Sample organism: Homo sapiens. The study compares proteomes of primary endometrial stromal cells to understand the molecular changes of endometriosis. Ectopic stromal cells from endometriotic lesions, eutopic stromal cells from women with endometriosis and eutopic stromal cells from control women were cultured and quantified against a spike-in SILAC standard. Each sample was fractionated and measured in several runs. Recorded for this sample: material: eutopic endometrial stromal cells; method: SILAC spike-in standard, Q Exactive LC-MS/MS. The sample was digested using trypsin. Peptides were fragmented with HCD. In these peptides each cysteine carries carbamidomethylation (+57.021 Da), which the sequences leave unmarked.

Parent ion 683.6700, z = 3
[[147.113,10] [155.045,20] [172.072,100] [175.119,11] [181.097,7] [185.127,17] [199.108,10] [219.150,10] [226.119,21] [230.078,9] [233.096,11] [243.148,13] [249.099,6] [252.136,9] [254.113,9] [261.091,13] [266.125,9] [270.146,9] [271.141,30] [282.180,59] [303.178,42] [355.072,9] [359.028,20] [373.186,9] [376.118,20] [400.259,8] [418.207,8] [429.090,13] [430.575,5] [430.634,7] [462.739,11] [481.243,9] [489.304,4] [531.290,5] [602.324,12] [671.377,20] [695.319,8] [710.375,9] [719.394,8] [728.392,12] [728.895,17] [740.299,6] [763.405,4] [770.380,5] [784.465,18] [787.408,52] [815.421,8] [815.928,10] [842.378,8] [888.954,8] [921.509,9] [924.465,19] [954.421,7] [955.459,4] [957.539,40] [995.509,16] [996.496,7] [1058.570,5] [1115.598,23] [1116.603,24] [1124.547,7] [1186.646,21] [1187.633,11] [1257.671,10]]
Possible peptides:
  MEDVHQTLVAHGQALDAGR at M+1 [probable, 90%]
Mods: none | Monoisotopic mass: 2046.9905 Da | Source protein: Breast cancer anti-estrogen resistance protein 1 (BCAR1, P56945) | Residues: 548-566 | Taxon: Homo sapiens
Annotation: y8 at 787.408, y3 at 303.178, b3 at 376.118, y9 at 924.465, y10 at 995.509, b2 at 261.091, y6 at 602.324, y1 at 175.119, y9++ at 462.739, a2 at 233.096, AHG internal at 266.125, y14-NH3++ at 710.375, y4 at 418.207, b8 at 954.421, b10 at 1124.547, b6 at 740.299, y5 at 531.290, y8-NH3 at 770.380